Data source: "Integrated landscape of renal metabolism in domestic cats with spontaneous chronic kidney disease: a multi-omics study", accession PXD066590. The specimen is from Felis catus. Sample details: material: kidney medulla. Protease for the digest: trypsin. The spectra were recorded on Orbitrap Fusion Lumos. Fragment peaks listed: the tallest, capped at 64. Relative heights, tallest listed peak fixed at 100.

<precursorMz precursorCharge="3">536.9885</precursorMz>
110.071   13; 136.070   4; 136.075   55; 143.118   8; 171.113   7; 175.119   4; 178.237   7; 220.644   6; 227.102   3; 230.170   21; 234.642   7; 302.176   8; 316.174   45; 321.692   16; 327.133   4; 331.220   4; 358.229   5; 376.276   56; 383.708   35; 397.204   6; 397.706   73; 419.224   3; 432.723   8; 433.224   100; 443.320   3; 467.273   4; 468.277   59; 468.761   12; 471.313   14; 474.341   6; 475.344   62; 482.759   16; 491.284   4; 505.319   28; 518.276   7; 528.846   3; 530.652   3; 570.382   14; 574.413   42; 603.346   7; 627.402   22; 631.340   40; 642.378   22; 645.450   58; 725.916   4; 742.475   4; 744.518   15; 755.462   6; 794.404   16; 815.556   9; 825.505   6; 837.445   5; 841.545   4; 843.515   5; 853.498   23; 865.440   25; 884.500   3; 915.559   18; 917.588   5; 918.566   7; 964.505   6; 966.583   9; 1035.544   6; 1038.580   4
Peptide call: (tmt)-THYYAVAVVK(tmt)
Estimated confidence: secure
Not ruled out: none in contention
Modified residues: a TMT 6/10/11-plex tag on the N-terminus and a TMT 6/10/11-plex tag on K10 | Chemical formula: C71[13C]8H123N15[15N]2O18 | Calculated monoisotopic mass: 1607.9441 Da | Precursor error: -0.3 ppm | Bonds covered: 9 of 9 | Stretches of unproven order: none
Peak annotations:
immonium H	110.071
immonium Y	136.075
int AV-CO	143.118
int AV	171.113
tag ion	230.170
b(2)++	234.642
b(3)++	316.174
int YY	327.133
b(1)	331.220
y(1)	376.276
b(4)++	397.706
b(5)++	433.224
b(2)	468.277
y(2)	475.344
b(6)++	482.759
b(7)++	518.276
y(3)	574.413
a(3)	603.346
b(3)	631.340
y(4)	645.450
y(5)	744.518
b(4)	794.404
y(6)	815.556
a(5)	837.445
b(5)	865.440
b(6)	964.505
b(7)	1035.544